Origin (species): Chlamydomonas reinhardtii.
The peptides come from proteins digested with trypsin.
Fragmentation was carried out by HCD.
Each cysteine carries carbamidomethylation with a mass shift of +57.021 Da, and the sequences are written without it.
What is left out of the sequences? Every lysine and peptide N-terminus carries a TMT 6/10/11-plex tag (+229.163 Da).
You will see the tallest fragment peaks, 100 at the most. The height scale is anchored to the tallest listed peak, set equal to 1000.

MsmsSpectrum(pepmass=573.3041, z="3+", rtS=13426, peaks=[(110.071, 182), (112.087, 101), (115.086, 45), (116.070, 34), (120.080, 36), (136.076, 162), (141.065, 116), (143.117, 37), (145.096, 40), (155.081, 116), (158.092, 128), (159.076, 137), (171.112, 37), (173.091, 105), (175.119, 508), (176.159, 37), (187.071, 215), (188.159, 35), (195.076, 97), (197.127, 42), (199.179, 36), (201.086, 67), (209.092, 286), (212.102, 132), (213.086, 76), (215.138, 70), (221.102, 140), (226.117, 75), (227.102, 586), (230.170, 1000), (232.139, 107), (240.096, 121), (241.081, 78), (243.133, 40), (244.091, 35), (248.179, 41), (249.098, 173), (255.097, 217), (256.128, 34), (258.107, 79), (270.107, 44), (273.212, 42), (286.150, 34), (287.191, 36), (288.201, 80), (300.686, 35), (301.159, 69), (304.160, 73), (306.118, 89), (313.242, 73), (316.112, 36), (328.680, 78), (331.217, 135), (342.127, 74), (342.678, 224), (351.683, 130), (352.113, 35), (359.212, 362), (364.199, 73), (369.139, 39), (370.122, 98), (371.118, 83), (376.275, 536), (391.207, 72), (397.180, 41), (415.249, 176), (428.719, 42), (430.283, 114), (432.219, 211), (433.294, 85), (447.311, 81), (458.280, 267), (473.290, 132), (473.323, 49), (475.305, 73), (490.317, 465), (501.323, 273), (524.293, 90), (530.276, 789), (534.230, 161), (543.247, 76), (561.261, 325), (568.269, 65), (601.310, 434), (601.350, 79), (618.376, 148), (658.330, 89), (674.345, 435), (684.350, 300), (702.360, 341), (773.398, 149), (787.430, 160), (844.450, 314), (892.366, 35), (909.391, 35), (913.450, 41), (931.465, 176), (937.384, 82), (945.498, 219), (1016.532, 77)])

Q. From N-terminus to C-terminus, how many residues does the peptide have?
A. 14 residues in total.

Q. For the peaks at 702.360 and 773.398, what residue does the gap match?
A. Gap of 71.038 observed, consistent with residue mass 71.037 for alanine (A).

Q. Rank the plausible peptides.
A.
#1 GQDATATGLLEQER [99%]

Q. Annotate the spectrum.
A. [(112.087, "immonium R-17"), (158.092, "y1-17"), (175.119, "y1"), (230.170, "tag ion"), (286.150, "y2-18"), (287.191, "b1"), (304.160, "y2"), (415.249, "b2"), (432.219, "y3"), (530.276, "b3"), (543.247, "y4-18"), (561.261, "y4"), (601.310, "b4"), (674.345, "y5"), (684.350, "b5-18"), (702.360, "b5"), (773.398, "b6"), (787.430, "y6"), (844.450, "y7"), (913.450, "b8-18"), (931.465, "b8"), (945.498, "y8"), (1016.532, "y9")]

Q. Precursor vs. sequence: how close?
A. Computed m/z 573.3021, giving +3.5 ppm error.

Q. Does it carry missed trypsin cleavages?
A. None present.

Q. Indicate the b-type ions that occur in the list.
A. b1, b2, b3, b4, b5, b6 and b8.

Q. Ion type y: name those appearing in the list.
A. y1, y2, y3, y4, y5, y6, y7, y8 and y9.